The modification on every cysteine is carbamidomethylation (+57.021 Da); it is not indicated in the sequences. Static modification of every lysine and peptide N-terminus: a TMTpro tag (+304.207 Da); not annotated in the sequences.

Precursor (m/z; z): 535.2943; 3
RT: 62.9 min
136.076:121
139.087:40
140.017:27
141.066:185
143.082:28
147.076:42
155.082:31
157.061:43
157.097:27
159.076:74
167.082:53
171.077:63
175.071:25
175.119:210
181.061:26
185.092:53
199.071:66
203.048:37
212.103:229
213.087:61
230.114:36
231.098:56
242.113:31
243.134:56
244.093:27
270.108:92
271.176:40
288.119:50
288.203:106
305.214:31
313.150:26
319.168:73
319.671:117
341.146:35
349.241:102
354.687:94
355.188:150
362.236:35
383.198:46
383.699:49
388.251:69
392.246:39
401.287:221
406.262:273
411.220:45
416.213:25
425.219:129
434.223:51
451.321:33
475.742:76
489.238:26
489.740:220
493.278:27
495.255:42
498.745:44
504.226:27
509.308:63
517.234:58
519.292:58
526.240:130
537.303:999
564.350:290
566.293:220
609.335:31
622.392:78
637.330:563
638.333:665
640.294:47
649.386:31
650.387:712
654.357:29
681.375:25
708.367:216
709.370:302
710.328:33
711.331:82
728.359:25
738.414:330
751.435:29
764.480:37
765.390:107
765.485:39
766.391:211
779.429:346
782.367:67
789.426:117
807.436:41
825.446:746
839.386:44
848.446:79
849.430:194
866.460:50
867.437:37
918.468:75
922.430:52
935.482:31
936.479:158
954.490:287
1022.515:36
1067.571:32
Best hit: TMLESSSYLIR 0.99
Theoretical neutral mass: 1602.8612 Da; Precursor error: -0.1 ppm; Intensity explained: 47%; Cleavages seen: 9 of 10; Protein: Talin-2 (Tln2, Q71LX4); Taxon: Mus musculus; Precursor neutral mass: 1602.861 Da; Order taken from the database: none
Peak annotations: 175.12 y1; 288.20 y2; 401.29 y3; 564.35 y4; 738.41 y6; 825.45 y7; 954.49 y8; 1067.57 y9; 406.26 b1; 537.30 b2; 650.39 b3; 779.43 b4; 866.46 b5; 271.18 y2-NH3; 807.44 y7-H2O; 936.48 y8-H2O; 519.29 b2-H2O; 848.45 b5-H2O; 935.48 b6-H2O; 1022.52 b7-H2O; 509.31 a2; 622.39 a3; 751.44 a4; 147.08 internal SS-CO; 157.06 internal SS-H2O; 175.07 internal SS; 243.13 internal LE; 136.08 imm Y; 305.21 whole tag

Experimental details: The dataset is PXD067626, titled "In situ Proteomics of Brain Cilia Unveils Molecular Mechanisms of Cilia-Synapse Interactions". The analysed material came from Mus musculus. Conditions of this sample: extract: streptavidin-enriched biotinylated proteins; fraction: fraction 7. The enzyme used for digestion was trypsin. Fragmentation by HCD.